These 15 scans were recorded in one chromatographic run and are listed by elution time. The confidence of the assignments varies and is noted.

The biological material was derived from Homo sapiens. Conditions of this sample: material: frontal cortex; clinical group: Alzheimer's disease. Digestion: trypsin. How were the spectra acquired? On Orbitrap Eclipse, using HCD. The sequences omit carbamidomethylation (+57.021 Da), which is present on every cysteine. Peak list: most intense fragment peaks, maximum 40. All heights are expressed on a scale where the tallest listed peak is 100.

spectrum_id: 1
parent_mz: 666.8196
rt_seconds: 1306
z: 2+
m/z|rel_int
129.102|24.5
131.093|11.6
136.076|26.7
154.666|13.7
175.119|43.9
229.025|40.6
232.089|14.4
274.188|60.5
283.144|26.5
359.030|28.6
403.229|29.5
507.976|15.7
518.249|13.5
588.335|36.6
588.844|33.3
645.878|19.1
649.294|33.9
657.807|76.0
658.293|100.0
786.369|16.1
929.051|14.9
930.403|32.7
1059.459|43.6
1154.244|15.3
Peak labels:
175.119,y1
274.188,y2
403.229,y3
518.249,y4
657.807,p-H2O++
786.369,y6-NH3
930.403,b7
1059.459,b8
Call: QQCIERDEVR [highly likely, 90%]

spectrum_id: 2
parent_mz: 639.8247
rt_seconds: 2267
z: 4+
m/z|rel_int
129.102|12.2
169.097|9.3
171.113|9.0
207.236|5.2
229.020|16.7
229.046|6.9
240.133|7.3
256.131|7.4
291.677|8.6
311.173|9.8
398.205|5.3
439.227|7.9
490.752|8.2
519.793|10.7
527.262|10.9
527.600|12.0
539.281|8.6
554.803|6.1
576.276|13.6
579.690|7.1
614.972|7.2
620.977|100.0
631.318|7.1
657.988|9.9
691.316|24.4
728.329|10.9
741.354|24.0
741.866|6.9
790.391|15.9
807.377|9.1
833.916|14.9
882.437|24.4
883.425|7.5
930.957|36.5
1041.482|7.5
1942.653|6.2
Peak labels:
169.097,int PA
171.113,b2
240.133,b3-H2O
256.131,int SPA
291.677,y5++
311.173,int PAAA
398.205,int KPGD
439.227,int PAAAQ
490.752,y9++
527.262,y15+++
527.600,y15+++ 13C
554.803,y10++
620.977,y18+++
741.866,y14++
790.391,y15++
833.916,y16++
882.437,y17++
883.425,y8
930.957,y18++
Call: AVSPAAAQPPSPSSAEKPGDEPGRPR [highly likely, 90%]

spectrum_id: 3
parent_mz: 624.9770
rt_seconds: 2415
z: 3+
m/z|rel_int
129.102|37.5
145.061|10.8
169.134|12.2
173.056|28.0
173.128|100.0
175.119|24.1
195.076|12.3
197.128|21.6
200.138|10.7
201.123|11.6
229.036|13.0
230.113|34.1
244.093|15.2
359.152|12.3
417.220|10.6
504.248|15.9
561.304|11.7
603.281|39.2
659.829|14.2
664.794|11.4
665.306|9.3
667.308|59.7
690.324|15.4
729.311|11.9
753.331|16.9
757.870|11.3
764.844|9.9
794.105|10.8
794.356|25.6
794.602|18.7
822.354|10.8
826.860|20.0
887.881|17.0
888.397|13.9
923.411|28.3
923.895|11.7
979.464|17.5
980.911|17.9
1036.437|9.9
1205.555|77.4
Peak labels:
175.119,y1
230.113,b2
359.152,b3
561.304,y4
603.281,y10++
659.829,y11++
979.464,y8
1205.555,y10
Call: TQEPVLPEDTTTEEKR [highly likely, 90%]

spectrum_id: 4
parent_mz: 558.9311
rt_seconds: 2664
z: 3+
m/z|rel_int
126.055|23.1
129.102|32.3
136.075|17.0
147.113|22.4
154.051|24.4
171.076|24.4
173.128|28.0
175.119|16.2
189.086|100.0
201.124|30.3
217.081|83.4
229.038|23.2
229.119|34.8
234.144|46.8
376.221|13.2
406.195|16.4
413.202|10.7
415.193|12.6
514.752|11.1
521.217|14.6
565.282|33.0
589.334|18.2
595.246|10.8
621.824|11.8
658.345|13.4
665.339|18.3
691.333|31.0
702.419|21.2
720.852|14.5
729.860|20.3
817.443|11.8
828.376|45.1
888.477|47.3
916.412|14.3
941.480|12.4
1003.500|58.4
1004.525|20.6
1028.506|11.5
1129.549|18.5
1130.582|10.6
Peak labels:
129.102,y1-H2O
147.113,y1
173.128,int SL-CO
189.086,a2
201.124,int SL
217.081,b2
234.144,y2
406.195,y4
514.752,y10++
521.217,y5
565.282,y11++
621.824,y12++
665.339,y13++
691.333,y7
720.852,y14-H2O++
729.860,y14++
828.376,y8
941.480,y9
1028.506,y10
1129.549,y11
Call: SEESLTSLHAVDGDSK [almost certain, 99%]

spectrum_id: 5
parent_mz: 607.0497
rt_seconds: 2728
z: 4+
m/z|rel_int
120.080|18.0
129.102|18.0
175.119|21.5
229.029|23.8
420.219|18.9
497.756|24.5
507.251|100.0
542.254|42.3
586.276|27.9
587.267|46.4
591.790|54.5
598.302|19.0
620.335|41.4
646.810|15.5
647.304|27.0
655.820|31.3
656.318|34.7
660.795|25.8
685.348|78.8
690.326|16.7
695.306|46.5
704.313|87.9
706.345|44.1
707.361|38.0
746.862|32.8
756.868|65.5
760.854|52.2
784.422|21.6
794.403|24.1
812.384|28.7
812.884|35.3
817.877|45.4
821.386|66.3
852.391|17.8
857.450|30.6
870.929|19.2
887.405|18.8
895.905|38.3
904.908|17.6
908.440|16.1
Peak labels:
175.119,y1
542.254,y8++
586.276,b6
591.790,y9++
646.810,y10-H2O++
647.304,y10-NH3++
655.820,y10++
656.318,y10++ 13C
685.348,b7
706.345,y11++
756.868,y12++
784.422,b8
812.384,y13-H2O++
812.884,y13-NH3++
821.386,y13++
870.929,y14++
Call: GAEKAEVVETTQVYTEEETRR [highly likely, 90%]
Apparently also in the isolation window: RGVSGDRDENSFSLNSSISSSAR (4+, m/z 607.79): y4 420.219, y5 507.251, y6 620.335, y8 794.403, y9 908.440

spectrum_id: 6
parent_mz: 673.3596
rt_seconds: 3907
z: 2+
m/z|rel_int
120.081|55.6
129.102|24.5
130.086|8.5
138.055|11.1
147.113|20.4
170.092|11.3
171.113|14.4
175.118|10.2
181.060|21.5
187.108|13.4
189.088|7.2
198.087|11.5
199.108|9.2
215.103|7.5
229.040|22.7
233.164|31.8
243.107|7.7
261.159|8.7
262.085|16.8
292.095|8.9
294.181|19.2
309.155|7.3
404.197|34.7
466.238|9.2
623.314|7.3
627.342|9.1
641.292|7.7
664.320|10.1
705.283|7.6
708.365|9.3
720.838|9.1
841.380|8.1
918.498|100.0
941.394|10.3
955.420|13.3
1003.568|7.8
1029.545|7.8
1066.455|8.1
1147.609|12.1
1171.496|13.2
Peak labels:
120.081,imm(F)
171.113,a2
175.118,y1
199.108,b2
466.238,y4
708.365,y6
918.498,y8
1029.545,y9-NH3
1147.609,y10
Call: TPTQPLLESGFR [highly likely, 90%]

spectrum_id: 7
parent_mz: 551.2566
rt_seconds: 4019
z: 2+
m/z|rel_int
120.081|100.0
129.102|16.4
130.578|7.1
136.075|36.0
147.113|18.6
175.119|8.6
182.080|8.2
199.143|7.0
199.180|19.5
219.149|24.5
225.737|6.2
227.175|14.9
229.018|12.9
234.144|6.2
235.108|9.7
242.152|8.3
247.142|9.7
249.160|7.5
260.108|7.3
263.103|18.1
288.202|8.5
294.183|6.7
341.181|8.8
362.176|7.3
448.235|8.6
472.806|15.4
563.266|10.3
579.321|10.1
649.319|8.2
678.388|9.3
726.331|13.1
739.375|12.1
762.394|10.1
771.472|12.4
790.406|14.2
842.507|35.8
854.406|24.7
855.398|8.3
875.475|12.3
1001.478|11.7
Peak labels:
120.081,imm(F)
129.102,y1-H2O
136.075,imm(Y)
147.113,y1
234.144,y2
235.108,a2
263.103,b2
448.235,y4
563.266,y5
726.331,y6
Call: FDLYDVDSK [almost certain, 99%]

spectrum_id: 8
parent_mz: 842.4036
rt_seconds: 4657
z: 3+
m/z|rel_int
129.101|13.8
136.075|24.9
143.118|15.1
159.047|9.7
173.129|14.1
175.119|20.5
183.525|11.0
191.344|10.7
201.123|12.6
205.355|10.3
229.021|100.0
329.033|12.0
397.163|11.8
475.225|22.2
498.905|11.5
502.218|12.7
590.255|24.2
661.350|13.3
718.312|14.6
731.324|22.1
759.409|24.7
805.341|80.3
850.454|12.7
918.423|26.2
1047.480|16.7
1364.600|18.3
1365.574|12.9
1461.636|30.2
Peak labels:
136.075,imm(Y)
143.118,a2
173.129,int TV-CO
175.119,y1
201.123,int TV
475.225,y4
590.255,y5
718.312,y6
731.324,y13++
759.409,b8-H2O
805.341,y7
918.423,y8
1047.480,y9
1364.600,y12
1461.636,y13
Call: GLYATATVISSPSTEELSQDQGDR [highly likely, 90%]

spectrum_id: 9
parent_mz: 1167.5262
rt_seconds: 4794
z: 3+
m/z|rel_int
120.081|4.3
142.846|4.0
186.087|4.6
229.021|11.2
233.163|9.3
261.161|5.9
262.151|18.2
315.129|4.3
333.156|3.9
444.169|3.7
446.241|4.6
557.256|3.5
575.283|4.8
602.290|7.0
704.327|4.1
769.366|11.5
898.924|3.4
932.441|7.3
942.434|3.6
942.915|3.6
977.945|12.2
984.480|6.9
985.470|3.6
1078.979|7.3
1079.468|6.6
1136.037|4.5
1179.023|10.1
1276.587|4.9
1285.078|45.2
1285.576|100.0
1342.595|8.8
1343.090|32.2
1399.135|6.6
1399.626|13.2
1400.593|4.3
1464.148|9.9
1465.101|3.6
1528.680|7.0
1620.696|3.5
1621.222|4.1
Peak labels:
120.081,imm(F)
186.087,int GQ
233.163,a2
261.161,b2
262.151,y2
315.129,int GQE
333.156,int FGQ
446.241,b4
557.256,y10++
575.283,b5
602.290,y5
704.327,b6
769.366,y15++
898.924,y18++
932.441,b8
942.434,y19++
977.945,y20++
984.480,y9
1078.979,y22++
1179.023,y24++
1285.078,y26++
1285.576,y26++ 13C
1342.595,y27++
1399.135,y28++
1399.626,y28++ 13C
1528.680,b14-H2O
1620.696,y32++
Call: LFGQEELDPDSLSDASGSDGGRGPEPGVEPQDSR [highly likely, 90%]

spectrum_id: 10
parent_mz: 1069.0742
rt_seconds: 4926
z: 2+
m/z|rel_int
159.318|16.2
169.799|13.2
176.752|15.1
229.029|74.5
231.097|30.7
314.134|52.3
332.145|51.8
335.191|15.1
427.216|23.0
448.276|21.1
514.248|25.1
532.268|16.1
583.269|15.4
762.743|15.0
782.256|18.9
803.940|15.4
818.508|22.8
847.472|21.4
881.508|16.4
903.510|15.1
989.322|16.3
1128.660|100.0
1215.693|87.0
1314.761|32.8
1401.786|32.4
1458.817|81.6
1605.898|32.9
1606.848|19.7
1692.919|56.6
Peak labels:
231.097,b2
314.134,b3-H2O
332.145,b3
335.191,y3
427.216,b4-H2O
448.276,y4
514.248,b5-H2O
532.268,b5
818.508,y7
903.510,y18++
1128.660,y11
1215.693,y12
1314.761,y13
1401.786,y14
1458.817,y15
1605.898,y16
1692.919,y17
Call: TETISFGSVSPGGVKLEISTK [almost certain, 99%]

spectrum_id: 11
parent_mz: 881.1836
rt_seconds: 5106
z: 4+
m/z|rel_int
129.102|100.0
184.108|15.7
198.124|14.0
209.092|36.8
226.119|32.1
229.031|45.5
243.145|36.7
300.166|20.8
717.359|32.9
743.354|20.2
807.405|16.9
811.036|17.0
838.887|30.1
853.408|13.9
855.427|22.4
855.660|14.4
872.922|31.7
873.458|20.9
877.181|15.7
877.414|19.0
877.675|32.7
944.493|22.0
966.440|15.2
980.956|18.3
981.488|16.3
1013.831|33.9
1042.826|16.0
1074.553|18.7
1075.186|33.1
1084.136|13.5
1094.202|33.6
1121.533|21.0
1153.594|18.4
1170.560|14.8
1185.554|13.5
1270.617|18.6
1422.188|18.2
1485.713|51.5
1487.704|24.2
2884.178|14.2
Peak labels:
226.119,b2-NH3
243.145,b2
300.166,b3
717.359,y6
743.354,y12++
807.405,y13++
872.922,y14++
944.493,y8
966.440,b10-NH3
980.956,y16-H2O++
1153.594,b12
1485.713,y12
Call: NKGPSPVSSEGIKDFFSMKPEWENLNQSNVR [highly likely, 90%]

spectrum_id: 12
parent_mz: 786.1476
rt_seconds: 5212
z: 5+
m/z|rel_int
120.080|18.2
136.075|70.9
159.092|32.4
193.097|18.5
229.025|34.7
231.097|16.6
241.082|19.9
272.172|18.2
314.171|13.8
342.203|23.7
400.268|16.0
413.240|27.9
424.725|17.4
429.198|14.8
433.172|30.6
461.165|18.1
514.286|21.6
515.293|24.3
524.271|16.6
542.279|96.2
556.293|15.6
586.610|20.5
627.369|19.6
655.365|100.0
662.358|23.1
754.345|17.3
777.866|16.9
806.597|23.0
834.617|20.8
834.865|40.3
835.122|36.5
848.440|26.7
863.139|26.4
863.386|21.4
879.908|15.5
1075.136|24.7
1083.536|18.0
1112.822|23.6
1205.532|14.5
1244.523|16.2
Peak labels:
120.080,imm(F)
136.075,imm(Y)
159.092,imm(W)
231.097,a2
241.082,b2-H2O
272.172,y2
342.203,int ILD
400.268,y3
424.725,y6++
461.165,b4-H2O
515.293,y4
586.610,y14+++
662.358,y5
754.345,y12++
848.440,y6
1205.532,y20++
Call: EEGYILDDSHCVVSDSEAYHLGQEETDWFDKPR [highly likely, 90%]

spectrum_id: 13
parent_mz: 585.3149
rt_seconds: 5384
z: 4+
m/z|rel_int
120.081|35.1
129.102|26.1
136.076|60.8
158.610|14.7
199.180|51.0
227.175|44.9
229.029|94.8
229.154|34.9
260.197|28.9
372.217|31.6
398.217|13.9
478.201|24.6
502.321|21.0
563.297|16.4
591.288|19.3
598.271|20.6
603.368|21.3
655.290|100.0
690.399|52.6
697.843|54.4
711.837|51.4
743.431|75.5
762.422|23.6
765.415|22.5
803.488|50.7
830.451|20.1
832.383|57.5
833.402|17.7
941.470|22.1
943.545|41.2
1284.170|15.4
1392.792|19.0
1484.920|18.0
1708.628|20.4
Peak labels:
129.102,y1-H2O
260.197,y2
372.217,y3-NH3
478.201,int PHEN
502.321,y4
591.288,int PHENI
598.271,b10++
603.368,y5
655.290,b11++
690.399,y6
711.837,b12++
803.488,y7
832.383,b7
Call: LDVNKM(ox)DPHENILLSTLEIK [highly likely, 90%]

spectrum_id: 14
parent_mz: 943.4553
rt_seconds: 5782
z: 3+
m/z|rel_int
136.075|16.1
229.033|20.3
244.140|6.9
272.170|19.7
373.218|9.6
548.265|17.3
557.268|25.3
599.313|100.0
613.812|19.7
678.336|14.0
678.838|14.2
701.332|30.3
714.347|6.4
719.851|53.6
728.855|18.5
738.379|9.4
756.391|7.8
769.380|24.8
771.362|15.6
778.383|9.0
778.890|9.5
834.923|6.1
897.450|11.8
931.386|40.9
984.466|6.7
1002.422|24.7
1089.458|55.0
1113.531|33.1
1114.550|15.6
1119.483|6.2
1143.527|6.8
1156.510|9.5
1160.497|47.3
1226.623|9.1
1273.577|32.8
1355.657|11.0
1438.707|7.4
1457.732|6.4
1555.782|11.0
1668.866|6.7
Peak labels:
244.140,b2
272.170,y2
373.218,y3
548.265,b10-H2O++
557.268,b10++
599.313,y5
613.812,b11++
678.336,b12++
678.838,b12++ 13C
701.332,b6
714.347,y6
719.851,b13-H2O++
728.855,b13++
769.380,b14-H2O++
771.362,y7
778.383,b14++
778.890,b14++ 13C
834.923,b15++
897.450,b8
931.386,y8
1002.422,y9
1089.458,y10
1113.531,b10
1160.497,y11
1226.623,b11
1273.577,y12
1355.657,b12
1438.707,b13-H2O
1555.782,b14
1668.866,b15
Call: SRPCSLPVSELETVIASACGDPETPR [almost certain, 99%]

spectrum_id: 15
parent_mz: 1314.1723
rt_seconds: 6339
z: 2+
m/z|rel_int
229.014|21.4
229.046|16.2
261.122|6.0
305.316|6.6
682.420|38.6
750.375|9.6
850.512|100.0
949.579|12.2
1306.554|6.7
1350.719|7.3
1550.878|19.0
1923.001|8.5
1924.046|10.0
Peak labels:
682.420,y6
850.512,y8
949.579,y9
1550.878,y14
Call: LACCSLDGSISLCQLVPAPPTVLR [about even, 60%]